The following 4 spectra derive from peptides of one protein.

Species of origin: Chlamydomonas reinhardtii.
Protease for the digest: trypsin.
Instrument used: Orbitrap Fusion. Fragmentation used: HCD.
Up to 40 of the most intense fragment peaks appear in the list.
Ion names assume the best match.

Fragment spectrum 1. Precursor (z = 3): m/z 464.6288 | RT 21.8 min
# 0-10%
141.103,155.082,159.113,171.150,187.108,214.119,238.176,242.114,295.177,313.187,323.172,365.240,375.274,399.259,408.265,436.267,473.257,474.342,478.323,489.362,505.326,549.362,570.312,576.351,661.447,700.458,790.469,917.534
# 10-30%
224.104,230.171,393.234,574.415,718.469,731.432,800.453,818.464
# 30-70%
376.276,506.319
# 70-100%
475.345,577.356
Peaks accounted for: 475.345 [y2], 577.356 [b3], 376.276 [y1], 506.319 [b2], 818.464 [b6], 800.453 [b6-H2O], 731.432 [b5], 393.234 [b1], 224.104 [internal-PGS-H2O], 574.415 [y3], 230.171 [tag ion], 718.469 [y5], 790.469 [a6], 242.114 [internal-PGS], 661.447 [y4], 549.362 [a3], 159.113 [internal-SV-CO], 155.082 [internal-PG], 478.323 [a2], 917.534 [b7], 365.240 [a1], 700.458 [y5-H2O], 238.176 [y2^2], 408.265 [y6^2], 399.259 [y6-H2O^2], 187.108 [internal-SV]
Candidate peptides:
#1 (tmt)-YLAPGSVVK(tmt) (99%)

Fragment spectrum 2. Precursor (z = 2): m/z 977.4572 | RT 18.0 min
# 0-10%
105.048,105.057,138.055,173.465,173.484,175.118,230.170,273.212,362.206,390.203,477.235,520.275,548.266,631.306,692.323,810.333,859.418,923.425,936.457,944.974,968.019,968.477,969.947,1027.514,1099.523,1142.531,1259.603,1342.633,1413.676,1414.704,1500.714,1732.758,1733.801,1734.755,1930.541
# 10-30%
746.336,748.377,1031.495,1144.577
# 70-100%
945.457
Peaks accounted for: 945.457 [p-CH4SO^2], 1031.495 [y9], 746.336 [b5-CH4SO], 1144.577 [y10], 748.377 [y6], 923.425 [b6], 859.418 [b6-CH4SO], 810.333 [b5], 1142.531 [b9-CH4SO], 230.170 [tag ion], 390.203 [b1], 1500.714 [y14-CH4SO], 548.266 [b3], 477.235 [b2], 175.118 [y1], 362.206 [a1], 1259.603 [y11], 520.275 [a3], 631.306 [b4-CH4SO], 1413.676 [y13-CH4SO], 1027.514 [b8-CH4SO]
Candidate peptides:
#1 (tmt)-C(cam)SAM(ox)DIPADTNMNLR (99%)

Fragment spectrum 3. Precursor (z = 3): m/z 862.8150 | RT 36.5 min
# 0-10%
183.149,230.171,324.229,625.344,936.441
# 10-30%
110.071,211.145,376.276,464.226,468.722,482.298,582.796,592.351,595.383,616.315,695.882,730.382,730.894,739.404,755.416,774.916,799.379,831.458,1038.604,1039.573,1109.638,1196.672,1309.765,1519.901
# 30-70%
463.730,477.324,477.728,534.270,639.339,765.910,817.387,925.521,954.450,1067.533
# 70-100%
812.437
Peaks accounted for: 812.437 [y5], 1067.533 [b8], 477.728 [b7^2], 817.387 [b6], 925.521 [y6], 534.270 [b8^2], 954.450 [b7], 477.324 [y2], 639.339 [b10^2], 765.910 [b13-H2O^2], 1196.672 [y9], 1038.604 [y7], 110.071 [imm H], 755.416 [y4], 695.882 [b11^2], 774.916 [b13^2], 592.351 [y3], 1109.638 [y8], 1519.901 [y12], 831.458 [b14^2], 211.145 [internal-LP], 468.722 [b7-H2O^2], 582.796 [b9^2], 482.298 [internal-PLLSA], 376.276 [y1], 616.315 [b4], 1309.765 [y10], 595.383 [internal-PLLSAL], 739.404 [b12^2], 799.379 [b6-H2O], 324.229 [internal-LPL], 183.149 [internal-LP-CO], 230.171 [tag ion], 936.441 [b7-H2O]
Candidate peptides:
#1 (tmt)-VDGDNSHLPLLSALLGYDTK(tmt) (99%)

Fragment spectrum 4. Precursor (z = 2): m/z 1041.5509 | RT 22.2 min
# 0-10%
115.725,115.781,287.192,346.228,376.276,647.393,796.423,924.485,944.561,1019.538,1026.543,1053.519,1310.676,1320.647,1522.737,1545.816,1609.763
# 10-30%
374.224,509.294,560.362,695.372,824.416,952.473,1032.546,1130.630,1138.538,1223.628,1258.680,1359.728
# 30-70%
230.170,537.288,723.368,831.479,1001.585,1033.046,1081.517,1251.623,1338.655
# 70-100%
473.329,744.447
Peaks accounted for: 744.447 [y5], 473.329 [y2], 831.479 [y6], 1033.046 [p-NH3^2], 1338.655 [b10], 1081.517 [b7], 1001.585 [y8], 230.170 [tag ion], 1251.623 [b9], 723.368 [b4], 537.288 [b3], 1138.538 [b8], 824.416 [b5], 1032.546 [p-H2O^2], 952.473 [b6], 560.362 [y3], 695.372 [a4], 1130.630 [y9], 374.224 [b2], 1359.728 [y11], 509.294 [a3], 1223.628 [a9], 1258.680 [y10], 376.276 [y1], 944.561 [y7], 1053.519 [a7], 287.192 [b1], 647.393 [y4], 1320.647 [b10-H2O], 1522.737 [b12], 796.423 [a5], 1609.763 [b13], 924.485 [a6], 346.228 [a2], 1545.816 [y12]
Candidate peptides:
#1 (tmt)-GSYWTQEGLSPSSPK(tmt) (99%)

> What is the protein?
Hydroxyproline-rich cell wall protein (CHLRE_16g693601v5, A0A2K3CSD6).

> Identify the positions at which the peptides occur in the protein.
YLAPGSVVK (50-58), GSYWTQEGLSPSSPK (79-93), VDGDNSHLPLLSALLGYDTK (114-133), CSAMDIPADTNMNLR (134-148).

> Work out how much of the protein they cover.
In residues: 59 of 393, or 15%.